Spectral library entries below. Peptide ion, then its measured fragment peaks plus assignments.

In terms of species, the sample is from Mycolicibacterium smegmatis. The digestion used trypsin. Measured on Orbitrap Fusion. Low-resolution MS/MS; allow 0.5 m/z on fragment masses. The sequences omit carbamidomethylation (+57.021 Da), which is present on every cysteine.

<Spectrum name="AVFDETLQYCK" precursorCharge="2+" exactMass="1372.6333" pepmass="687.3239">
<m_z>120.3 129.1 130.1 136.0 143.2 144.2 147.1 159.1 171.1 172.0 173.2 175.0 181.1 185.2 187.1 197.2 201.1 217.1 231.1 235.1 237.1 242.1 245.1 263.1 265.2 307.1 308.2 310.3 324.2 328.1 346.1 361.4 374.1 392.2 415.2 423.2 433.2 470.2 471.2 472.3 475.4 493.2 563.0 580.3 581.2 588.3 589.2 598.3 641.4 711.4 772.8 812.5 813.3 860.7 894.3 897.4 923.5 941.5 942.5 995.4 1003.9 1018.5 1056.5 1203.6</m_z>
<int>225 132 123 64 1000 58 146 179 409 58 148 101 75 54 77 66 63 95 70 200 87 88 94 194 98 306 90 73 130 102 107 68 78 70 53 51 84 264 107 58 87 96 53 130 223 148 58 211 57 165 82 204 65 61 56 60 86 180 51 76 56 63 188 223</int>
<annotation>"" "y1-H2O+" "" "immonium Y" "a2+" "" "y1+" "" "b2+" "" "" "" "" "" "" "" "" "" "" "" "" "" "" "" "" "y2+" "" "" "" "" "" "" "" "" "b4-H2O+" "" "b4+" "y3+" "y3+ isotope" "" "" "" "" "y4-H2O+" "y4-NH3+" "" "" "y4+" "" "y5+" "" "y6+" "y6+ isotope" "" "" "" "y7-H2O+" "y7+" "y7+ isotope" "" "" "" "y8+" "y9+"</annotation>
</Spectrum>
Confidence in the match: 0.99

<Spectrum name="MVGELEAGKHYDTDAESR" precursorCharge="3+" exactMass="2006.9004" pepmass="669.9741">
<m_z>129.2 130.1 158.2 159.0 175.0 186.2 187.1 203.2 231.2 232.1 243.2 245.1 262.2 286.1 288.3 300.1 315.3 342.4 343.2 355.3 357.1 359.6 387.4 417.1 430.1 436.4 462.2 463.3 496.0 511.7 520.7 547.4 561.4 572.0 577.2 604.0 605.1 611.8 623.6 640.5 675.5 676.6 678.2 708.9 731.3 793.3 794.3 796.6 797.4 798.1 802.1 804.5 870.3 880.8 889.6 890.6 939.1 940.0 956.5 957.5 1093.4 1094.5 1279.5 1316.5</m_z>
<int>173 65 315 76 143 51 111 1000 204 60 98 52 322 78 82 82 72 55 56 60 56 70 75 73 69 59 224 59 83 55 89 226 60 64 60 87 51 84 69 51 131 77 135 77 67 146 105 252 115 94 54 101 51 96 525 207 92 74 181 75 148 108 62 51</int>
<annotation>"" "" "y1-NH3+" "" "y1+" "" "" "a2+" "b2+" "" "" "y2-NH3+" "y2+" "" "b3+" "" "" "" "" "" "" "" "" "b4+" "" "" "y4+" "y4+ isotope" "" "" "" "y9++" "" "" "y5+" "" "" "" "" "" "y12++" "" "y6+" "" "" "y7+" "" "y14++" "" "" "" "" "" "" "y16++" "" "y17++" "" "y8+" "y8+ isotope" "y9+" "y9+ isotope" "" ""</annotation>
</Spectrum>
Confidence in the match: 0.99